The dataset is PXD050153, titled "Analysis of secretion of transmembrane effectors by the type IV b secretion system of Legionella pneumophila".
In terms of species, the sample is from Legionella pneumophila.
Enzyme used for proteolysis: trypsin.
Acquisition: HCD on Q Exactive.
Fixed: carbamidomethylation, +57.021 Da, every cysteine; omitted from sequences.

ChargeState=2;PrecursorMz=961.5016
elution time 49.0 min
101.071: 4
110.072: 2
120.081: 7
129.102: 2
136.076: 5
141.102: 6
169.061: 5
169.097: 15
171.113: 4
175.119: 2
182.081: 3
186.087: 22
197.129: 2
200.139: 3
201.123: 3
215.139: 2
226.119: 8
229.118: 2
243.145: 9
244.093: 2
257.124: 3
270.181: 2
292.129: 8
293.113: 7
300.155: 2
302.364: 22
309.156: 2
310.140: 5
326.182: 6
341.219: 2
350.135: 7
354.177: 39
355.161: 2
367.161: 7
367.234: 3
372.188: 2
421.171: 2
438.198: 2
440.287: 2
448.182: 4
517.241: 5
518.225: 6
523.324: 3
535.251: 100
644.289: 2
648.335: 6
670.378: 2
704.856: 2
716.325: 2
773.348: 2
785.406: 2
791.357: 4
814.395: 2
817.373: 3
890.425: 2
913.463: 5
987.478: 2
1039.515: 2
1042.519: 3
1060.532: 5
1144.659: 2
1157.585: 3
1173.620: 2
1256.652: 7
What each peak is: {"535.25": "y5", "354.18": "int. PAGQ", "186.09": "int. GQ", "169.10": "int. PA", "292.13": "y2-H2O", "226.12": "int. PAG", "120.08": "imm. F", "293.11": "y2-NH3", "1256.65": "b12-H2O", "367.16": "y3", "350.14": "y3-NH3", "518.23": "y5-NH3", "648.34": "y6", "141.10": "int. PA-CO", "1060.53": "b10", "136.08": "imm. Y", "310.14": "y2", "913.46": "b9", "171.11": "b2", "101.07": "imm. Q", "257.12": "int. AGQ", "182.08": "y1", "523.32": "b6-H2O", "1042.52": "b10-H2O", "197.13": "int. LT-H2O", "244.09": "int. DQ", "1173.62": "b11", "341.22": "int. AVGL", "215.14": "int. LT", "670.38": "b7", "421.17": "y4-NH3", "270.18": "b3", "440.29": "b5", "785.41": "b8", "438.20": "y4"}
Proposed peptide: VAVGLTEDQFITIPAGQY
Confidence in the match: 99%
Chemical formula: C88H136N20O28
Theoretical neutral mass: 1920.9833 Da
Intensity explained: 75%
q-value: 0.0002
Precursor neutral mass: 1920.989 Da
Peptide ends: one end was not made by the enzyme
Order not shown by the fragments: V1-A2, G4-L5, T6-E7